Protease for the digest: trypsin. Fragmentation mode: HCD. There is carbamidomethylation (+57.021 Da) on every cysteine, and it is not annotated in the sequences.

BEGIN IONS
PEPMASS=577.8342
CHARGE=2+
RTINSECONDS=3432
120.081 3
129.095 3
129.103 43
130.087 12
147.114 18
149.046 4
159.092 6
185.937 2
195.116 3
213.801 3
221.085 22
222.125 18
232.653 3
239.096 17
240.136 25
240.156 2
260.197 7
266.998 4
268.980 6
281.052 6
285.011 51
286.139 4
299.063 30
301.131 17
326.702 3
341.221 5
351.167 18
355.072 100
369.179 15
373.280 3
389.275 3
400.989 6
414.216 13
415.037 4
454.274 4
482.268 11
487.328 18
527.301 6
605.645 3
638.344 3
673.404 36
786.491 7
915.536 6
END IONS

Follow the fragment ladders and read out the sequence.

The 2+ precursor at m/z 577.8342 corresponds to a neutral mass of 1153.654 Da.

Start at 19.018 (water plus a proton) and follow the y series from the C-terminus:
y1 147.114: +128.096 = K
y2 260.197: +113.083 = L/I
y3 373.280: +113.083 = L/I
y4 487.328: +114.048 = N
y5 673.404: +186.076 = W
y6 786.491: +113.087 = L/I
y7 915.536: +129.045 = E
Beyond the last y ion, up to the whole peptide (MH+): 239.13 = unidentified residues

b ladder, read from the N-terminal end, beginning with a proton (1.007):
b(n) 240.136: +239.129 = unidentified residues
b(n) 369.179: +129.043 = E
b(n) 482.268: +113.089 = L/I

What the steps support is (239.129 Da)ELWNLLK; they leave the rest open. Mass does not tell L from I, so L stands for either.

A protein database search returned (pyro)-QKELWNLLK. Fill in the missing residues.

239.129 Da is (pyro)-QK, whose residues add up to 239.127.
Calculated mass 1153.650 Da; observed 1153.654 Da.

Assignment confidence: 99%
Ions assigned: y1-H2O+ 129.103; y1-NH3+ 130.087; y1+ 147.114; W immonium 159.092; b2-H2O+ 222.125; b2+ 240.136; y2+ 260.197; internal NLL 341.221; b3-H2O+ 351.167; b3+ 369.179; y3+ 373.280; internal LWN 414.216; b4+ 482.268; y4+ 487.328; internal LWNL 527.301; y5+ 673.404; y6+ 786.491; y7+ 915.536